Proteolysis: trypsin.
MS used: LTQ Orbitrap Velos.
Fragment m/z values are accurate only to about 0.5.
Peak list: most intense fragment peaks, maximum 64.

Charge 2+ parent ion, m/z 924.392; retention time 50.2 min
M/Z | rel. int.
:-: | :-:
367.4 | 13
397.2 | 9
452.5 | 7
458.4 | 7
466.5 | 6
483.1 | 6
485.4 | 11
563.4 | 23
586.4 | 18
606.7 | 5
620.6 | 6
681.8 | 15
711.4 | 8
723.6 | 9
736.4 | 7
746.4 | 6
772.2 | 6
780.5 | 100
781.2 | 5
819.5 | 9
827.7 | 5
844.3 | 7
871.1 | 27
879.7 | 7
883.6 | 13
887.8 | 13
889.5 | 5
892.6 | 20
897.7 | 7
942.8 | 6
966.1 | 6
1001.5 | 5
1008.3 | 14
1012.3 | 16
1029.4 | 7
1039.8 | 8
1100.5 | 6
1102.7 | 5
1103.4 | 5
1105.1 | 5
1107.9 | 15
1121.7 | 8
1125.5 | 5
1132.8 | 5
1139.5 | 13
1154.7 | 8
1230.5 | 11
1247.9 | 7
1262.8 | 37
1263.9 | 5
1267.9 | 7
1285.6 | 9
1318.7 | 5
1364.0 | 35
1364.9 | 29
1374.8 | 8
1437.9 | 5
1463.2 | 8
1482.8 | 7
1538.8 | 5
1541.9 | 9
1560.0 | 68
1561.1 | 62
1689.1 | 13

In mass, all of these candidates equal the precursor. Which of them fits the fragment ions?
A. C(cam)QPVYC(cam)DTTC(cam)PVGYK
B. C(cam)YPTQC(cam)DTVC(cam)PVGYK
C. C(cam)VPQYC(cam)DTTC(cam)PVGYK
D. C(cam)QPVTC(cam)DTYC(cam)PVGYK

D, namely C(cam)QPVTC(cam)DTYC(cam)PVGYK.

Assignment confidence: confident, 99%
Annotation:
| m/z | ion |
|---|---|
| 780.5 | y13 2+ |
| 1560.0 | y13 |
| 1561.1 | y13 isotope |
| 1262.8 | y10 |
| 1364.0 | y11 |
| 1364.9 | y11 isotope |
| 563.4 | y5 |
| 586.4 | b5 |
| 367.4 | y3 |
| 485.4 | b4 |
| 1285.6 | b10 |
| 1541.9 | y13-H2O |
| 723.6 | y6 |
| 746.4 | b6 |
| 466.5 | y4 |
| 1538.8 | b13 |
| 1263.9 | y10 isotope |
| 1125.5 | b9 |
| 1102.7 | y9 |